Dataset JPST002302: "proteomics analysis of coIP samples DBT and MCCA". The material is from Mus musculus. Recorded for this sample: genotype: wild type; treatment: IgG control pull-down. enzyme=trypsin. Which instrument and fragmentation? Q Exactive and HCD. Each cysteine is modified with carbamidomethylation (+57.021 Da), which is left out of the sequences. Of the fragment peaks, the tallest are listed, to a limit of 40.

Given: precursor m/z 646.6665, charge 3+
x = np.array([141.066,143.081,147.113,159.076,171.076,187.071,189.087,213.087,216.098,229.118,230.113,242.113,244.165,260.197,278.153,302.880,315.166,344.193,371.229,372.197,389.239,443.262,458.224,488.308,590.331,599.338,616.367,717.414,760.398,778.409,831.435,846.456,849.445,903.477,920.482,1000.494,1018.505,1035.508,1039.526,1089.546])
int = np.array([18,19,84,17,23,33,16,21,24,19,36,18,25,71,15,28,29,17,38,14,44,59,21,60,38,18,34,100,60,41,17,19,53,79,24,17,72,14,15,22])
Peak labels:
147.113,y1
260.197,y2
389.239,y3
488.308,y4
616.367,y5
717.414,y6
846.456,y7
903.477,y8
1018.505,y9
1089.546,y10
344.193,b3
443.262,b4
590.331,b5
778.409,b7
849.445,b8
920.482,b9
1035.508,b10
371.229,y3-H2O
599.338,y5-NH3
1000.494,y9-H2O
760.398,b7-H2O
831.435,b8-H2O
143.081,int(AA)
159.076,int(AD-CO)
171.076,int(ST-H2O)
187.071,int(AD)
189.087,int(ST)
216.098,int(SQ)
229.118,int(VE)
230.113,int(TQ)
315.166,int(SQV)
458.224,int(Q(+0.98)TQV)
Leading candidate: KSQVFSTAADGQ(+0.98)TQVEIK [99%]
Modified residues: deamidation on Q12
Calculated mass: 1936.9742 Da
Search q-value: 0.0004
Protein: Stress-70 protein, mitochondrial (Hspa9, P38647)
Taxon: Mus musculus
Measured neutral mass: 1936.978 Da
Residues whose order the peaks leave open: K1-Q3, S6-T7